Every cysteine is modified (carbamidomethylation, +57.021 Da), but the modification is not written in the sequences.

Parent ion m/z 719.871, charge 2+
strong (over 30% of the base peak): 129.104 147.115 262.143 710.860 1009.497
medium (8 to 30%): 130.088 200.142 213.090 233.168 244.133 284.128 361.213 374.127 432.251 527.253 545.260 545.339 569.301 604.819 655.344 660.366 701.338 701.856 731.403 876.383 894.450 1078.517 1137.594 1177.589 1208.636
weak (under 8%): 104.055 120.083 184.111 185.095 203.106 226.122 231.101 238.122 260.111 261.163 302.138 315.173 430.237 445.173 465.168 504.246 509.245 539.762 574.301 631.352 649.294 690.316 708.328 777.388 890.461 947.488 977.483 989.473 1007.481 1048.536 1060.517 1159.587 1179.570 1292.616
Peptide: ETAKDYADIAVDK (99%)
Modified residues: none
Formula: C62H99N15O24
Calculated mass: 1437.6987 Da
Intensity explained: 82%
Neutral mass: 1437.727 Da
Residues whose order the peaks leave open: none
Identified fragments: 147.115 = y1; 262.143 = y2; 361.213 = y3; 432.251 = y4; 545.339 = y5; 660.366 = y6; 731.403 = y7; 1009.497 = y9; 1137.594 = y10; 569.301 = y10²⁺; 1208.636 = y11; 604.819 = y11²⁺; 655.344 = y12²⁺; 231.101 = b2; 302.138 = b3; 430.237 = b4; 545.260 = b5; 708.328 = b6; 1007.481 = b9; 504.246 = b9²⁺; 1078.517 = b10; 539.762 = b10²⁺; 1177.589 = b11; 1292.616 = b12; 129.104 = y1-H2O; 130.088 = y1-NH3; 244.133 = y2-H2O; 213.090 = b2-H2O; 284.128 = b3-H2O; 527.253 = b5-H2O; 690.316 = b6-H2O; 876.383 = b8-H2O; 989.473 = b9-H2O; 1060.517 = b10-H2O; 1159.587 = b11-H2O; 203.106 = a2; 710.860 = precursor-H2O²⁺; 200.142 = int. AK; 315.173 = int. AKD; 465.168 = int. DYAD

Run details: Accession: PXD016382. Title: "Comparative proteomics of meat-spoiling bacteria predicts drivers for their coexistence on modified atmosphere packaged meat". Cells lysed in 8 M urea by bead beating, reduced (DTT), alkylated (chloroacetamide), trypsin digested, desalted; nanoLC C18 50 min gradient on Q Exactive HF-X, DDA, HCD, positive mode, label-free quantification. The protein sample was treated with trypsin for digestion. Run on Q Exactive HF-X, fragmented with HCD.